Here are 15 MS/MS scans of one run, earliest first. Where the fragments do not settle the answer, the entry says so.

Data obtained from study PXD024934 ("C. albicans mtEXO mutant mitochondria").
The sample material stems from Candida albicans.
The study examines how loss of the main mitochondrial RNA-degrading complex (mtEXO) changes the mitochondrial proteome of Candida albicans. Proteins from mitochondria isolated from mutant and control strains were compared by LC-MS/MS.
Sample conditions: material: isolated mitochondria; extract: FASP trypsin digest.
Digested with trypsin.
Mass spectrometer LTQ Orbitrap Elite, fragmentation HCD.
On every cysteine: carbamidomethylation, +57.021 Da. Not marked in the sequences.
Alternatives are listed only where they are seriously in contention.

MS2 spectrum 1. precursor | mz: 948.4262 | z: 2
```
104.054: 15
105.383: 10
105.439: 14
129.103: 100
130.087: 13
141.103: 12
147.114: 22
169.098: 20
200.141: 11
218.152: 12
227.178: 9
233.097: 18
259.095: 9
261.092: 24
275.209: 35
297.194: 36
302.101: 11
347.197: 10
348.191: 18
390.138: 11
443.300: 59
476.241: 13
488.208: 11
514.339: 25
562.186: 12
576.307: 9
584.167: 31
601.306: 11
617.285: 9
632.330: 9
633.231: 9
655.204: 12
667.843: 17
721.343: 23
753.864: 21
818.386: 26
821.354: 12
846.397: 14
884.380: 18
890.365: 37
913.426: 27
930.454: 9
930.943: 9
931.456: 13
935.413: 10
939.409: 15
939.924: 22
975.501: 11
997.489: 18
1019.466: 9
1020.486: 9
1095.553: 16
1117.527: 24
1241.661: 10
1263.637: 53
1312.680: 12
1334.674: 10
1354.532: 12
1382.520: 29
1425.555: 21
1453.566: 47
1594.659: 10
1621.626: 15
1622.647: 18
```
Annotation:
m/z 147.114: y1 +K
m/z 275.209: y2 +K
m/z 443.300: y4 +PA
m/z 514.339: y5 +A
m/z 1095.553: y12
m/z 1263.637: y14 +PA
m/z 632.330: y14 2+
m/z 1334.674: y15 +A
m/z 667.843: y15 2+
m/z 753.864: y17 2+ +GD
m/z 818.386: y18 2+ +E
m/z 261.092: b2 +ME
m/z 390.138: b3 +E
m/z 562.186: b5 +GD
m/z 633.231: b6 +A
m/z 1382.520: b15
m/z 1453.566: b16 +A
m/z 129.103: y1-H2O
m/z 130.087: y1-NH3
m/z 233.097: a2
m/z 1354.532: a15
m/z 939.924: precursor-NH3 2+
m/z 141.103: int(AP-CO)
m/z 169.098: int(AP)
m/z 200.141: int(AK)
m/z 259.095: int(EE)
m/z 297.194: int(PAK)
m/z 302.101: int(EGD)
m/z 104.054: imm. M
Leading candidate: MEEGDAPAGGASASEAPAKK and a sodium ion in place of a proton (+21.982 Da), position not fixed by the fragments (possible)

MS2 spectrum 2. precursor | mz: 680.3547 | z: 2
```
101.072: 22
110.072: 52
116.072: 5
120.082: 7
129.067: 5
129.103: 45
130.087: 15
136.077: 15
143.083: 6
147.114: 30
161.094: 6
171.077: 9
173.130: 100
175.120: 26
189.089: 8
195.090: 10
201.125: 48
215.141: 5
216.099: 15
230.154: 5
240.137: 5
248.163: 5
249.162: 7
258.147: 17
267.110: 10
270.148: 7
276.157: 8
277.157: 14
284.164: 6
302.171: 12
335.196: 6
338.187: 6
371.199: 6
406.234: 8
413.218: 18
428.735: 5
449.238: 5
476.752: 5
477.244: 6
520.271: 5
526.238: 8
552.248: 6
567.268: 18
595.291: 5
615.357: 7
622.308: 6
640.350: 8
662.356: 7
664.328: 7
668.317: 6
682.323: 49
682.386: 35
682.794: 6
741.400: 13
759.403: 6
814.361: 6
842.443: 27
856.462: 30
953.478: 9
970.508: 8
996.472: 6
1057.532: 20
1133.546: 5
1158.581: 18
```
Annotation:
m/z 147.114: y1 +K
m/z 276.157: y2 +E
m/z 413.218: y3 +H
m/z 640.350: y5 +NL
m/z 741.400: y6 +T
m/z 371.199: y6 2+
m/z 842.443: y7 +T
m/z 970.508: y8 +Q
m/z 1057.532: y9 +S
m/z 1158.581: y10 +T
m/z 201.125: b2 +SL
m/z 302.171: b3 +T
m/z 129.103: y1-H2O
m/z 130.087: y1-NH3
m/z 258.147: y2-H2O
m/z 953.478: y8-NH3
m/z 476.752: y8-H2O 2+
m/z 477.244: y8-NH3 2+
m/z 520.271: y9-H2O 2+
m/z 284.164: b3-H2O
m/z 173.130: a2
m/z 161.094: int(TS-CO)
m/z 171.077: int(TS-H2O)
m/z 189.089: int(TS)
m/z 215.141: int(LT)
m/z 216.099: int(SQ)
m/z 267.110: int(HE)
m/z 101.072: imm. Q
m/z 110.072: imm. H
Leading candidate: SLTSQTTNLHEK via the M+1 peak (confident)
Calculated monoisotopic mass: 1357.6838 Da; Explained intensity: 60%; Bond coverage: 9 of 11

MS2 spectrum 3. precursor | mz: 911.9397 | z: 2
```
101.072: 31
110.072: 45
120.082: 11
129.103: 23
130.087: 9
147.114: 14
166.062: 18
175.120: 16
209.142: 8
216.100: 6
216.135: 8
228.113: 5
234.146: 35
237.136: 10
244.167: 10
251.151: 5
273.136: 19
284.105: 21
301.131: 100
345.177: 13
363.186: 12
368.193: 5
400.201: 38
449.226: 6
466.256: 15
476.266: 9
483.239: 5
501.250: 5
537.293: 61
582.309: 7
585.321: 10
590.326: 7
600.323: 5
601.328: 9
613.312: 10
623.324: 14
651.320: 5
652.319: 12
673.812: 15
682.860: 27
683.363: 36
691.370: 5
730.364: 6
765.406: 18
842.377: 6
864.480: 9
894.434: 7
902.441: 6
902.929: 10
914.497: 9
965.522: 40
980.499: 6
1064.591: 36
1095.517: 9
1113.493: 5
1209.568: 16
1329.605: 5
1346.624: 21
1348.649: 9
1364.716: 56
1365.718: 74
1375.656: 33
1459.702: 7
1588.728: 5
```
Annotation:
m/z 147.114: y1 +K
m/z 234.146: y2 +S
m/z 363.186: y3 +E
m/z 476.266: y4 +I
m/z 590.326: y5 +N
m/z 691.370: y6 +T
m/z 980.499: y9 +TST
m/z 1095.517: y10 +D
m/z 1209.568: y11 +N
m/z 730.364: y13 2+ +LH
m/z 613.312: b5
m/z 842.377: b7 +ND
m/z 1346.624: b12
m/z 673.812: b12 2+
m/z 1459.702: b13 +I
m/z 1588.728: b14 +E
m/z 129.103: y1-H2O
m/z 130.087: y1-NH3
m/z 216.135: y2-H2O
m/z 345.177: y3-H2O
m/z 1329.605: y12-NH3
m/z 1113.493: b10-H2O
m/z 585.321: a5
m/z 902.441: precursor-H2O 2+
m/z 902.929: precursor-NH3 2+
m/z 101.072: imm. Q
m/z 110.072: imm. H
m/z 120.082: imm. F
Leading candidate: FSQLHNDTSTTNIESK via the M+1 peak (confident)
Calculated monoisotopic mass: 1820.8541 Da; Explained intensity: 32%; Bond coverage: 10 of 15

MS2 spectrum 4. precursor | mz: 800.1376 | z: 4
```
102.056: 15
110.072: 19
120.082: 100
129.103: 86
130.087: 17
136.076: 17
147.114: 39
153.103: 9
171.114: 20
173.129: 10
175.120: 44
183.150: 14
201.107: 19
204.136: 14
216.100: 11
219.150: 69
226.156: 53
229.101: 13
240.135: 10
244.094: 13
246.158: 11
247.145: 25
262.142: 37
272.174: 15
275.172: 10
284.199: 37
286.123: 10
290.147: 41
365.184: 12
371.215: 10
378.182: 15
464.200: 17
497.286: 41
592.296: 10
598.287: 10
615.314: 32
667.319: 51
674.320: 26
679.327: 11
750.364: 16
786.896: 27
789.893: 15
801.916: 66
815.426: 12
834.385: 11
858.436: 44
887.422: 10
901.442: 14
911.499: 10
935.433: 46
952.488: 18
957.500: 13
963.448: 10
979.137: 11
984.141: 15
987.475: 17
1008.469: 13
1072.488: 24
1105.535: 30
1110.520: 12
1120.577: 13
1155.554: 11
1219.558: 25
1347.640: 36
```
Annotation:
m/z 147.114: y1 +K
m/z 262.142: y2 +D
m/z 464.200: y4 +SD
m/z 592.296: y5 +K
m/z 679.327: y6 +S
m/z 750.364: y7 +A
m/z 1347.640: y12
m/z 674.320: y12 2+
m/z 786.896: y14 2+ +PK
m/z 987.475: y18 2+
m/z 984.141: y26 3+
m/z 247.145: b2 +VF
m/z 963.448: b8
m/z 1110.520: b9 +F
m/z 979.137: b26 3+
m/z 129.103: y1-H2O
m/z 130.087: y1-NH3
m/z 935.433: y17-NH3 2+
m/z 219.150: a2
m/z 102.056: imm. E
m/z 120.082: imm. F
Leading candidate: VFNETDKEFLSNAEPKPIEEEASKSDDK via the M+1 peak (probable)
Calculated monoisotopic mass: 3195.5095 Da; Explained intensity: 42%; Bond coverage: 12 of 27

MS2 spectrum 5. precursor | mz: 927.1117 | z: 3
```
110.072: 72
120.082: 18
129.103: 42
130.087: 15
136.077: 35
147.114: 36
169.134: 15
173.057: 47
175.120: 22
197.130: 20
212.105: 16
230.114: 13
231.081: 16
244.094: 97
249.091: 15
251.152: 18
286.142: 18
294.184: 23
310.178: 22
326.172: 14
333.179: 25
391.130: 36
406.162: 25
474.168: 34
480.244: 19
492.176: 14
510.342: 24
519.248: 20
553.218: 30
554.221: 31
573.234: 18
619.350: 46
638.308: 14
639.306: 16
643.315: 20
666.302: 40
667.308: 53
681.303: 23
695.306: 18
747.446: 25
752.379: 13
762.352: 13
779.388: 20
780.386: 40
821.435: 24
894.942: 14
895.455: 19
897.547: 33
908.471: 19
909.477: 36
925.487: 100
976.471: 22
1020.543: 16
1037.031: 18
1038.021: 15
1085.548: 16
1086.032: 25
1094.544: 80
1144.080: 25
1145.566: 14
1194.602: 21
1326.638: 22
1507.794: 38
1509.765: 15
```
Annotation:
m/z 147.114: y1 +K
m/z 294.184: y2 +F
m/z 619.350: y5 +PVE
m/z 310.178: y5 2+
m/z 747.446: y6 +K
m/z 1020.543: y9 +ASD
m/z 1507.794: y13
m/z 1037.031: y19 2+
m/z 1094.544: y20 2+ +N[Deamidated]
m/z 1144.080: y21 2+ +V
m/z 1194.602: y22 2+ +T
m/z 173.057: b2 +DG
m/z 244.094: b3 +A
m/z 391.130: b4 +M[Oxidation]
m/z 492.176: b5 +T
m/z 129.103: y1-H2O
m/z 130.087: y1-NH3
m/z 1085.548: y20-H2O 2+
m/z 1086.032: y20-NH3 2+
m/z 474.168: b5-H2O
m/z 573.234: b6-H2O
m/z 169.134: int(PV-CO)
m/z 197.130: int(PV)
m/z 212.105: int(PN)
m/z 231.081: int(M[Oxidation]T-H2O)
m/z 249.091: int(M[Oxidation]T)
m/z 326.172: int(PVE)
m/z 110.072: imm. H
m/z 120.082: imm. F
m/z 136.077: imm. Y
Leading candidate: DGAM[Oxidation]TVN[Deamidated]GNLGSHPNYLASDKPVEFK via the M+1 peak (probable)
Calculated monoisotopic mass: 2777.2967 Da; Explained intensity: 52%; Bond coverage: 12 of 25

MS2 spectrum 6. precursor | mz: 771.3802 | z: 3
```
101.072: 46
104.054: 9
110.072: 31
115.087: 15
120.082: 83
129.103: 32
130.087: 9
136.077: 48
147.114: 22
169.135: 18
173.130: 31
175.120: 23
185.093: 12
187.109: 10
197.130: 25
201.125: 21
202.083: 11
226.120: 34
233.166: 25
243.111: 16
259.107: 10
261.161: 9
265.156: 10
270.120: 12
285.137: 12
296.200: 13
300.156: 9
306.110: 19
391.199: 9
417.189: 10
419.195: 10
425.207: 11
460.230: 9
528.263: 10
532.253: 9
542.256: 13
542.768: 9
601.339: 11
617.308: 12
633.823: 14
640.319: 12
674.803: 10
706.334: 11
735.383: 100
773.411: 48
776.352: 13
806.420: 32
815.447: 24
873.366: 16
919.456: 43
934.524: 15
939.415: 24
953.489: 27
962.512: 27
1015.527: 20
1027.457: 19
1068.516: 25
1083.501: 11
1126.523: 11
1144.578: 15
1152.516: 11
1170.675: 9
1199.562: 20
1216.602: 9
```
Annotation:
m/z 147.114: y1 +K
m/z 706.334: y7
m/z 674.803: y14 2+
m/z 532.253: b4
m/z 815.447: b7 +LLG
m/z 962.512: b8 +F
m/z 617.308: b11 2+ +PSS
m/z 129.103: y1-H2O
m/z 130.087: y1-NH3
m/z 1216.602: b11-NH3
m/z 419.195: int(FPSS)
m/z 101.072: imm. Q
m/z 120.082: imm. F
m/z 136.077: imm. Y
Leading candidate: YRPDLLGFPSSN[Deamidated]GAQTTGDGQK via the M+2 peak (likely)

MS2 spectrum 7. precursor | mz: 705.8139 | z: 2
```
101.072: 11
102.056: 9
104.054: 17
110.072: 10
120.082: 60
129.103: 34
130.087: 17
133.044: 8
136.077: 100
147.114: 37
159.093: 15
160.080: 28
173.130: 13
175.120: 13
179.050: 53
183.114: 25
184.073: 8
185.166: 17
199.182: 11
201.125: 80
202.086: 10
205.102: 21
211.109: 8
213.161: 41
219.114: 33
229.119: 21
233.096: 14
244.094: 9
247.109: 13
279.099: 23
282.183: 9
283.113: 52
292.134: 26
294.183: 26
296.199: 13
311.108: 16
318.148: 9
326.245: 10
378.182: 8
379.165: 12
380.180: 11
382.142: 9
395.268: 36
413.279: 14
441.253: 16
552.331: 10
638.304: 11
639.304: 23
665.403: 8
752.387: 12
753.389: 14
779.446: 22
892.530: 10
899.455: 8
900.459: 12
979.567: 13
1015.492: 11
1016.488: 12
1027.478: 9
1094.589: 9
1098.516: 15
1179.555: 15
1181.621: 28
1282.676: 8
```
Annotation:
m/z 147.114: y1 +K
m/z 294.183: y2 +F
m/z 441.253: y3 +F
m/z 1027.478: y8
m/z 1098.516: y9 +A
m/z 311.108: b2 +M[Oxidation]Y
m/z 382.142: b3 +A
m/z 129.103: y1-H2O
m/z 130.087: y1-NH3
m/z 247.109: b2-CH4SO
m/z 318.148: b3-CH4SO
m/z 283.113: a2
m/z 101.072: imm. Q
m/z 104.054: imm. M
m/z 120.082: imm. F
m/z 136.077: imm. Y
Leading candidate: M[Oxidation]YADDQDLFFK via the M+2 peak (likely)

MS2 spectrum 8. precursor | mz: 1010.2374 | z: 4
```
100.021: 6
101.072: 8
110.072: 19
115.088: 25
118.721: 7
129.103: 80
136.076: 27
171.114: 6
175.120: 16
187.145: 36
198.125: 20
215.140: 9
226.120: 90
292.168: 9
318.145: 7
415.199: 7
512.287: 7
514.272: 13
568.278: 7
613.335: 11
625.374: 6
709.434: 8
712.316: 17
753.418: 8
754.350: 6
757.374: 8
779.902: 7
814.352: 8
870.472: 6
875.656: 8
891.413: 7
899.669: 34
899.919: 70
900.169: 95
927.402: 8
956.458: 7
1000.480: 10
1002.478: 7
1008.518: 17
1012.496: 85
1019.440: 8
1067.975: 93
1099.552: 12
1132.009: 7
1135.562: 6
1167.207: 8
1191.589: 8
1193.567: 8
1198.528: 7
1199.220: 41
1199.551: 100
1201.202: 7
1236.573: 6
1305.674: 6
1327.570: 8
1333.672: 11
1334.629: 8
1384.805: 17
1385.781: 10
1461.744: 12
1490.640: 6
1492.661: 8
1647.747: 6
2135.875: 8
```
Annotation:
m/z 175.120: y1 +R
m/z 568.278: y4 +TYE
m/z 754.350: y5 +W
m/z 891.413: y6 +H
m/z 1198.528: y9 +GSY
m/z 1327.570: y10 +E
m/z 1490.640: y11 +Y
m/z 814.352: y12 2+ +H
m/z 927.402: y14 2+ +PE
m/z 1019.440: y16 2+ +PS
m/z 1067.975: y17 2+ +P
m/z 712.316: y17 3+
m/z 1132.009: y18 2+ +K
m/z 1199.220: y31 3+
m/z 215.140: b2 +TI
m/z 187.145: a2
m/z 318.145: int(PGY)
m/z 415.199: int(PPGY)
m/z 613.335: int(PPGYVV)
m/z 101.072: imm. Q
m/z 110.072: imm. H
m/z 136.076: imm. Y
m/z 1199.551: y31 3+ iso1
Leading candidate: TIPQPPGYVVGTVNDAYKPPSPEHYEGSYHWTYER via the M+3 peak (likely); or TIPQPPGYVVGTVN[Deamidated]DAYKPPSPEHYEGSYHWTYER via the M+2 peak (unlikely)
The 1 Da shift has two readings: isotope or deamidation.

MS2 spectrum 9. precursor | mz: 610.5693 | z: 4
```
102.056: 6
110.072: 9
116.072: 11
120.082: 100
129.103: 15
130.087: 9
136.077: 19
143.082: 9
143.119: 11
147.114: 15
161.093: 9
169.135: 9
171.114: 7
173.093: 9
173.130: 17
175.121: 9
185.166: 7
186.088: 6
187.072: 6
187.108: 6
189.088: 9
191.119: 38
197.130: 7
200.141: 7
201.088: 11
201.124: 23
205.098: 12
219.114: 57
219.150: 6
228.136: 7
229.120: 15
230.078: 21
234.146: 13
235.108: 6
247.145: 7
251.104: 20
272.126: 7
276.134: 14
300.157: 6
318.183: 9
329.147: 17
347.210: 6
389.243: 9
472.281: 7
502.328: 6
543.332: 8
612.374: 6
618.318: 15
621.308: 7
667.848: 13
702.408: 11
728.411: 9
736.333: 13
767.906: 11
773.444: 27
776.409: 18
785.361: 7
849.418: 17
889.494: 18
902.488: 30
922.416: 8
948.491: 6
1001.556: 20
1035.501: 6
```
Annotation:
m/z 147.114: y1 +K
m/z 234.146: y2 +S
m/z 785.361: y7
m/z 922.416: y8 +H
m/z 1035.501: y9 +L
m/z 667.848: y12 2+ +VSI
m/z 767.906: y14 2+ +SI
m/z 189.088: b2 +ST
m/z 618.318: b6
m/z 129.103: y1-H2O
m/z 130.087: y1-NH3
m/z 272.126: b3-H2O
m/z 161.093: a2
m/z 110.072: imm. H
Leading candidate: STTTNIDAVSIVSILHNHANDSK via the M+2 peak (probable)
Calculated monoisotopic mass: 2436.2245 Da; Explained intensity: 17%; Bond coverage: 9 of 22

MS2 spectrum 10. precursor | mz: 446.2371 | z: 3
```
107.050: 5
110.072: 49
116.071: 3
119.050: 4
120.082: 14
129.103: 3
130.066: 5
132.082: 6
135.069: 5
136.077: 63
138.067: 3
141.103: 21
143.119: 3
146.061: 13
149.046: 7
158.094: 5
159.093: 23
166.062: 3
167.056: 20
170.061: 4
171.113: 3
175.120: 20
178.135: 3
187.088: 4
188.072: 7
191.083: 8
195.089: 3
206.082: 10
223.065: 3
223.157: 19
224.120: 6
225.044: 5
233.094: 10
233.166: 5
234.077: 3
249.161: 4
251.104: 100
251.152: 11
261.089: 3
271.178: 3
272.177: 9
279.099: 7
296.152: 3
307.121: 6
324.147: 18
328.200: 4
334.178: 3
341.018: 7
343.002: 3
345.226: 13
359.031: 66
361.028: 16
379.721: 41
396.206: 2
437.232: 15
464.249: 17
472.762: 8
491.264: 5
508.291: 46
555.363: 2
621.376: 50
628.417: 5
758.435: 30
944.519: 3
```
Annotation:
m/z 175.120: y1 +R
m/z 345.226: y3 +GL
m/z 508.291: y4 +Y
m/z 621.376: y5 +I
m/z 758.435: y6 +H
m/z 379.721: y6 2+
m/z 944.519: y7 +W
m/z 472.762: y7 2+
m/z 279.099: b2 +DY
m/z 158.094: y1-NH3
m/z 271.178: y2-NH3
m/z 328.200: y3-NH3
m/z 491.264: y4-NH3
m/z 464.249: y7-NH3 2+
m/z 261.089: b2-H2O
m/z 251.104: a2
m/z 143.119: int(GL-CO)
m/z 171.113: int(GL)
m/z 223.157: int(HI-CO)
m/z 251.152: int(HI)
m/z 296.152: int(WH-CO)
m/z 324.147: int(WH)
m/z 334.178: int(IYG)
m/z 437.232: int(LWH)
m/z 110.072: imm. H
m/z 136.077: imm. Y
m/z 159.093: imm. W
Leading candidate: DYLWHIYGLR via the M+1 peak (confident)
Calculated monoisotopic mass: 1334.6772 Da; Explained intensity: 65%; Bond coverage: 7 of 9

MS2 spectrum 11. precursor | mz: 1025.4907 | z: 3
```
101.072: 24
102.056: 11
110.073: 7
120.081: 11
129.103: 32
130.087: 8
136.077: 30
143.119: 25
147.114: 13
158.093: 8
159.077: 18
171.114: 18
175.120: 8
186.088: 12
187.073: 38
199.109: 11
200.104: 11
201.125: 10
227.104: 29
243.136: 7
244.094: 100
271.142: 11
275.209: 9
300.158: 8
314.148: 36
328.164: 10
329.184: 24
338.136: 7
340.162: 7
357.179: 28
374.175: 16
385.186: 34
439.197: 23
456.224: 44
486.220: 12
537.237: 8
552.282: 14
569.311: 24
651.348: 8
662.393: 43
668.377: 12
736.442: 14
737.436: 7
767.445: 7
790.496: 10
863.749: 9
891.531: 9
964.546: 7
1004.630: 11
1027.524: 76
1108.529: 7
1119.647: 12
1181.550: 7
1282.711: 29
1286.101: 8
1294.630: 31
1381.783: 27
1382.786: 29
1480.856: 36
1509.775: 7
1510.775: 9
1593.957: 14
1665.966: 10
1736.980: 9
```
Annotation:
m/z 147.114: y1 +K
m/z 275.209: y2 +K
m/z 736.442: y6
m/z 964.546: y8 +LD
m/z 1294.630: y21 2+
m/z 187.073: b2 +DA
m/z 244.094: b3 +G
m/z 357.179: b4 +L
m/z 486.220: b5 +E
m/z 129.103: y1-H2O
m/z 130.087: y1-NH3
m/z 1286.101: y21-NH3 2+
m/z 159.077: a2
m/z 329.184: a4
m/z 300.158: int(GLE)
m/z 374.175: int(PEF)
m/z 537.237: int(PEFY)
m/z 102.056: imm. E
m/z 120.081: imm. F
m/z 136.077: imm. Y
Leading candidate: DAGLEPEFYSYYETSKNDLDYANLKK via the M+1 peak (likely); or DAGLEPEFYSYYETSKN[Deamidated]DLDYANLKK (unlikely)
The 1 Da shift has two readings: isotope or deamidation.

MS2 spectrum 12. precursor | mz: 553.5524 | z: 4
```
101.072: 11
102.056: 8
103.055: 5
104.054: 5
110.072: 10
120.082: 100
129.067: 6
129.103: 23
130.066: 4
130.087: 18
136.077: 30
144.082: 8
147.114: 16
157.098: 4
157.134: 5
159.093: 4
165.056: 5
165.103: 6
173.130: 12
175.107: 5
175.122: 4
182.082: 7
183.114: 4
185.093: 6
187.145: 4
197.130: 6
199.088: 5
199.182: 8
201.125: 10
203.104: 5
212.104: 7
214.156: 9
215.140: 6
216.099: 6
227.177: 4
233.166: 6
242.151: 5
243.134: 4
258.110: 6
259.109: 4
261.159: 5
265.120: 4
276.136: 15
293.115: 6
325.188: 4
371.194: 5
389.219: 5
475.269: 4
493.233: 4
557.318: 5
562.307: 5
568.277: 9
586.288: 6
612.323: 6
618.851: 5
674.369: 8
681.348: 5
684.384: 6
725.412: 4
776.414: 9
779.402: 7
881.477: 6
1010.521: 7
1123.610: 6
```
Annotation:
m/z 147.114: y1 +K
m/z 881.477: y7
m/z 1010.521: y8 +E
m/z 1123.610: y9 +I
m/z 562.307: y9 2+
m/z 618.851: y10 2+ +I
m/z 258.110: b2 +QE
m/z 371.194: b3 +I
m/z 586.288: b5 +SQ
m/z 129.103: y1-H2O
m/z 130.087: y1-NH3
m/z 674.369: y11-NH3 2+
m/z 568.277: b5-H2O
m/z 101.072: a1
m/z 389.219: int(QLF)
m/z 102.056: imm. E
m/z 120.082: imm. F
Leading candidate: QEISQLFQIIESDKEFKK via the M+1 peak (probable)
Calculated monoisotopic mass: 2209.1630 Da; Explained intensity: 45%; Bond coverage: 8 of 17

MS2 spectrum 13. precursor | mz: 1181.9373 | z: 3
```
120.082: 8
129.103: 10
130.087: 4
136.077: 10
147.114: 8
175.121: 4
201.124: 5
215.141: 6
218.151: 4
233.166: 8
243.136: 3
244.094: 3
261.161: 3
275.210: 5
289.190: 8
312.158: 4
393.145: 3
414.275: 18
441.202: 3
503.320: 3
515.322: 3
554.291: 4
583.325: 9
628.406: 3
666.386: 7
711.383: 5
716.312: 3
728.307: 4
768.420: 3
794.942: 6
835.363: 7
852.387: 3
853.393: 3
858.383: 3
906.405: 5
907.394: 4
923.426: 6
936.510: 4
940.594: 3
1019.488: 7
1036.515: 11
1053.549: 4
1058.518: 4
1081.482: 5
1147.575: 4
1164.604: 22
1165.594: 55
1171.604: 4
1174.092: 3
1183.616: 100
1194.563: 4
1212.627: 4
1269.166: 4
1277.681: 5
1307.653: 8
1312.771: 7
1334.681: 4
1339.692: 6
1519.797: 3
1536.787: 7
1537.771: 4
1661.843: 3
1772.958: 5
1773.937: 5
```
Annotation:
m/z 147.114: y1 +K
m/z 275.210: y2 +K
m/z 503.320: y4 +ID
m/z 666.386: y5 +Y
m/z 936.510: y8 +AQA
m/z 1277.681: y12
m/z 794.942: y15 2+ +PTL
m/z 1772.958: y17 +PS
m/z 1212.627: y24 2+
m/z 1269.166: y25 2+ +I
m/z 261.161: b2 +IF
m/z 129.103: y1-H2O
m/z 130.087: y1-NH3
m/z 233.166: a2
m/z 120.082: imm. F
m/z 136.077: imm. Y
Leading candidate: IFNEDGTVEIGYVTSGSPSPTLGGNIAQAYIDKK via the M+2 peak (probable)
Calculated monoisotopic mass: 3540.7624 Da; Explained intensity: 19%; Bond coverage: 11 of 33

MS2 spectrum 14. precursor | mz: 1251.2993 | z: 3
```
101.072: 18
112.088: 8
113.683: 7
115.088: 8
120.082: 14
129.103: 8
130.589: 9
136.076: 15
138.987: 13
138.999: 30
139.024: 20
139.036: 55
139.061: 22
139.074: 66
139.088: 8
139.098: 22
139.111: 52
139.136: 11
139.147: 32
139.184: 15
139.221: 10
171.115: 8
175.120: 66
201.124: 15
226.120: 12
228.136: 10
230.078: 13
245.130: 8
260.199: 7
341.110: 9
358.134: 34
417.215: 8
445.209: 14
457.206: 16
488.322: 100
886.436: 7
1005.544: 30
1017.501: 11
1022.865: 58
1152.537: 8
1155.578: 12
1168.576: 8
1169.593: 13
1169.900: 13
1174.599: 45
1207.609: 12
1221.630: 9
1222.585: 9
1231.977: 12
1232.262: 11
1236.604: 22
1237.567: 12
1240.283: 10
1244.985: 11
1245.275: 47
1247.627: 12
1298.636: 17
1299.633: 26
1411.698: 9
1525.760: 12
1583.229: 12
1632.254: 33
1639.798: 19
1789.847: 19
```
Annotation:
m/z 175.120: y1 +R
m/z 488.322: y4 +SIL
m/z 1005.544: y9
m/z 1298.636: y22 2+
m/z 1174.599: y30 3+
m/z 230.078: b2 +ND
m/z 358.134: b3 +Q
m/z 457.206: b4 +V
m/z 1155.578: b10
m/z 1411.698: y24-NH3 2+
m/z 341.110: b3-NH3
m/z 1245.275: precursor-NH3 3+
m/z 101.072: imm. Q
m/z 112.088: imm. R-NH3
m/z 120.082: imm. F
m/z 136.076: imm. Y
Leading candidate: NDQVLDNLSRPQLVAMCNYMNLRPFGTDSILR via the M+1 peak (possible)

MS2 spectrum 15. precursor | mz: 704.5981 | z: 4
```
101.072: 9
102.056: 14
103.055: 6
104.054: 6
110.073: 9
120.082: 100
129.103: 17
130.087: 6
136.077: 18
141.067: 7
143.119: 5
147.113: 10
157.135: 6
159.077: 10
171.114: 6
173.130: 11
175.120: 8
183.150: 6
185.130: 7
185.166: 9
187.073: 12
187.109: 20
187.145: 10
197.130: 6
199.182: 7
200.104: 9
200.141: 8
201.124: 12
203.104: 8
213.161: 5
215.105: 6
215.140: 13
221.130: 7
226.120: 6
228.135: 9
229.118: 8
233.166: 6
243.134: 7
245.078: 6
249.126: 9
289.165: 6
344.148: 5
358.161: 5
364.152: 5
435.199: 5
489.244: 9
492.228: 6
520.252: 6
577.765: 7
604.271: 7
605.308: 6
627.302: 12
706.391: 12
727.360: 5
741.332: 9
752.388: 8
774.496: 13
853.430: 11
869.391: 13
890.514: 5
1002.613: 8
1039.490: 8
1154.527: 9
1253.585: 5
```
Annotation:
m/z 175.120: y1 +R
m/z 289.165: y2 +N
m/z 489.244: y4 +AE
m/z 604.271: y5 +D
m/z 741.332: y6 +H
m/z 869.391: y8 +GA
m/z 435.199: y8 2+
m/z 1039.490: y10 +GL
m/z 520.252: y10 2+
m/z 1154.527: y11 +D
m/z 577.765: y11 2+
m/z 1253.585: y12 +V
m/z 627.302: y12 2+
m/z 727.360: y14 2+ +SI
m/z 215.140: b2 +LT
m/z 197.130: b2-H2O
m/z 853.430: b8-NH3
m/z 187.145: a2
m/z 143.119: int(VA-CO)
m/z 159.077: int(DA-CO)
m/z 171.114: int(VA)
m/z 173.130: int(SI-CO)
m/z 185.166: int(IV-CO)
m/z 187.073: int(DA)
m/z 187.109: int(VD-CO)
m/z 200.104: int(AQ)
m/z 201.124: int(SI)
m/z 213.161: int(IV)
m/z 215.105: int(VD)
m/z 228.135: int(GLG)
m/z 229.118: int(ID)
m/z 245.078: int(DE)
m/z 344.148: int(DEV)
m/z 358.161: int(IDE)
m/z 101.072: imm. Q
m/z 102.056: imm. E
m/z 110.073: imm. H
m/z 120.082: imm. F
Leading candidate: LTIDEVAQEFNTSIVDGLGAHDAENR via the M+1 peak (probable)
Calculated monoisotopic mass: 2813.3468 Da; Explained intensity: 67%; Bond coverage: 11 of 25